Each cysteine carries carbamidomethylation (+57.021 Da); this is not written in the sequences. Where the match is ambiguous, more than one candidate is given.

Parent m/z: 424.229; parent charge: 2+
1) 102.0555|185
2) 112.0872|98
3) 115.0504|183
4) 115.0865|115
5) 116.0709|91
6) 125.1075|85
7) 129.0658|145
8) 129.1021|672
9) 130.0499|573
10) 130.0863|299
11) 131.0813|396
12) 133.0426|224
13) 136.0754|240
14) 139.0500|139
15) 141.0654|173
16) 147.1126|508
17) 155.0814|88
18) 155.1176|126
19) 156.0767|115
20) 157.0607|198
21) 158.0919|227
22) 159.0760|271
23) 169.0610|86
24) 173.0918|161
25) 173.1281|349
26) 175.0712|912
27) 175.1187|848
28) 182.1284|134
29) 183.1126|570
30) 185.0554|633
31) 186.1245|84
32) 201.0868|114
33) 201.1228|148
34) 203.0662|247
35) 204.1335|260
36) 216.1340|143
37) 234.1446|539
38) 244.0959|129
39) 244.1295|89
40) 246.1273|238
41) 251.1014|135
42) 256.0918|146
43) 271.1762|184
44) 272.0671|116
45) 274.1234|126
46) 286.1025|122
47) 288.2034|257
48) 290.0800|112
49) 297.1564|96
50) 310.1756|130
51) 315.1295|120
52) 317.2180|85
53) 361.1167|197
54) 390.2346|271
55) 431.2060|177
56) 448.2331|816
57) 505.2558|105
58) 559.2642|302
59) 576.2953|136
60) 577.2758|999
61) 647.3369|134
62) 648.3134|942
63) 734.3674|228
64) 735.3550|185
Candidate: LSAAN(+0.98)GVSK [99%]
Modifications: deamidation on N5
Molecular formula: C35H62N10O14
Organism: Drosophila melanogaster
Order not fixed by the main ion series: G6-V7
Fragment ions:
129.1021 y1-H2O
183.1126 b2-H2O
234.1446 y2
147.1126 y1
173.1281 a2
130.0863 y1-NH3
390.2346 y4
734.3674 y8
201.1228 b2
216.1340 y2-H2O
576.2953 y6
647.3369 y7
315.1295 int AAN(+0.98)G
505.2558 y5
244.1295 y5-H2O^2

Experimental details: The sample was obtained from Drosophila melanogaster. Conditions of this sample: extract: affinity pull-down. For digestion, trypsin was used. MS instrument: Q Exactive | fragmentation: HCD.